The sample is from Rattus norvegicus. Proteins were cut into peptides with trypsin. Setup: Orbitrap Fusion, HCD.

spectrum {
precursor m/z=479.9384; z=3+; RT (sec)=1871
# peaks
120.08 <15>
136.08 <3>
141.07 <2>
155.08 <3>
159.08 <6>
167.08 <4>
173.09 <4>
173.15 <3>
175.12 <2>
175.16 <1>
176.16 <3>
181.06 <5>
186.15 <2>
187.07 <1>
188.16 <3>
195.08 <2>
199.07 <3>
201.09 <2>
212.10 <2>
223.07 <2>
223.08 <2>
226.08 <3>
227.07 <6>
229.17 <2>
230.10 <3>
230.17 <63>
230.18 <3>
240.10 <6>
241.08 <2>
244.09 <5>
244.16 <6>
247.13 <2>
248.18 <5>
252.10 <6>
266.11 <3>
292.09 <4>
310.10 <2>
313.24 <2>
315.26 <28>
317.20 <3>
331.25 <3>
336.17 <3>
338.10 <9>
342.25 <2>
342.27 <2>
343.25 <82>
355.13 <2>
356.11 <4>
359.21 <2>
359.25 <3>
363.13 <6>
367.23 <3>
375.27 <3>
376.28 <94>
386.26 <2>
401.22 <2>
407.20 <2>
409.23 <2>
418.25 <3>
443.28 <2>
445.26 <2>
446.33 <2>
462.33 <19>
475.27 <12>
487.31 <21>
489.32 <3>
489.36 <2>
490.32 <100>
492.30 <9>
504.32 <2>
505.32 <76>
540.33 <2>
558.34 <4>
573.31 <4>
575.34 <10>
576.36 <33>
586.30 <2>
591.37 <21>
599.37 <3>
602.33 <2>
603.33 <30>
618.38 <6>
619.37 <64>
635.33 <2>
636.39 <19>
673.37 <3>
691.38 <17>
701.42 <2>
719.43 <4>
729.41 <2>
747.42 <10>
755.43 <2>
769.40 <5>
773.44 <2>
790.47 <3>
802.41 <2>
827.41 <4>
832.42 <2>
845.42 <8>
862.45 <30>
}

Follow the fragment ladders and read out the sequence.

Precursor (3+) at m/z 479.9384: neutral mass 1436.793 Da.

Series: y; read from: C-terminus; start: water plus a proton (19.018):
y1 376.28: +357.26 = K(+229.16)
y2 505.32: +129.04 = E
y3 576.36: +71.04 = A
y4 691.38: +115.02 = D
Difference between MH+ and the last y ion: 746.42 = residues left unassigned

b ladder as read from the N-terminus, with a proton (1.007) as the base:
b1 343.25: +342.24 = L/I with the terminal +229.16
b2 490.32: +147.07 = F
b3 619.37: +129.05 = E
b4 747.42: +128.05 = Q
b5 862.45: +115.03 = D
The gap from the last b ion to the whole peptide (MH+, less water) is 557.34, which corresponds to residues left unassigned

We match the spectrum to (tmt)-LFEQDAEK(tmt), calculated mass 1436.792 Da. Telling L from I takes more than these masses.

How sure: very high
Identified fragments: [(120.08, "imm F"), (159.08, "DA-CO internal"), (173.09, "AE-CO internal"), (187.07, "DA internal"), (201.09, "AE internal"), (230.17, "tag ion"), (244.09, "QD internal"), (244.16, "y2-H2O++"), (315.26, "a1"), (343.25, "b1"), (359.25, "y1-NH3"), (376.28, "y1"), (401.22, "y5-H2O++"), (462.33, "a2"), (487.31, "y2-H2O"), (490.32, "b2"), (505.32, "y2"), (558.34, "y3-H2O"), (576.36, "y3"), (591.37, "a3"), (619.37, "b3"), (673.37, "y4-H2O"), (691.38, "y4"), (719.43, "a4"), (729.41, "b4-H2O"), (747.42, "b4"), (802.41, "y5-NH3"), (845.42, "b5-NH3"), (862.45, "b5")]